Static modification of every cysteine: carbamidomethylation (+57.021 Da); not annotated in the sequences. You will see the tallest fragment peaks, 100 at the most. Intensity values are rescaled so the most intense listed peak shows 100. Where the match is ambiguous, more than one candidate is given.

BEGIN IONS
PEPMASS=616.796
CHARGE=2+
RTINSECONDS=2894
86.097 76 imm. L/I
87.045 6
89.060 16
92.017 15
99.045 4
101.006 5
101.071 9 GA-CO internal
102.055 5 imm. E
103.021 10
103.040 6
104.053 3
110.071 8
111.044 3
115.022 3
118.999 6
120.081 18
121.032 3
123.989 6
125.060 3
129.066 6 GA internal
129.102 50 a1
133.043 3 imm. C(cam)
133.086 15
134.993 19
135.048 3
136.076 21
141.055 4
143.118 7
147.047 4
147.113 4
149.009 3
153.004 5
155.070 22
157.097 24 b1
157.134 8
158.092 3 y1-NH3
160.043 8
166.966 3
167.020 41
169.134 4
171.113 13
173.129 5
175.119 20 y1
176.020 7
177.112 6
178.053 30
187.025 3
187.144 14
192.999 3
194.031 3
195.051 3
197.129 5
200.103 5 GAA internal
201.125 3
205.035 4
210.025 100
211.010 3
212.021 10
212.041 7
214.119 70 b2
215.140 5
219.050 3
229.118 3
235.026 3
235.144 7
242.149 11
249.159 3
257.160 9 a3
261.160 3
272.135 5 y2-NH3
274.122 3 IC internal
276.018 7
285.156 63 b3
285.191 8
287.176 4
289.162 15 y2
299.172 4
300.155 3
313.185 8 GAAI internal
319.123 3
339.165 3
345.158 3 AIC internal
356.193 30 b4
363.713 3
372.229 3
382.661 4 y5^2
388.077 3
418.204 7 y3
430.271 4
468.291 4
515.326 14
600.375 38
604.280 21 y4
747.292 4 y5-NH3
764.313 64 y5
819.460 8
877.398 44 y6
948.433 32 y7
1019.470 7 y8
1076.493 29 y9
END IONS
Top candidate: [+43.0058]-LGAAICWENR
Assignment confidence: tentative, 45%
Alternative assignments: [+43.0058]-IGAAICWENR (tentative, 45%)
The I/L forms fit the peaks equally well.

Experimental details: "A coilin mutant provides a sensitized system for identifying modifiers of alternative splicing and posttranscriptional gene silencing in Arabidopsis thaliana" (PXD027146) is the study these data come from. The sample was obtained from Arabidopsis thaliana. Conditions of this sample: strain: Col-0; material: seedlings; time: 2 weeks old. Cleaved with trypsin. Tandem mass spectra were obtained on Q Exactive by means of HCD fragmentation.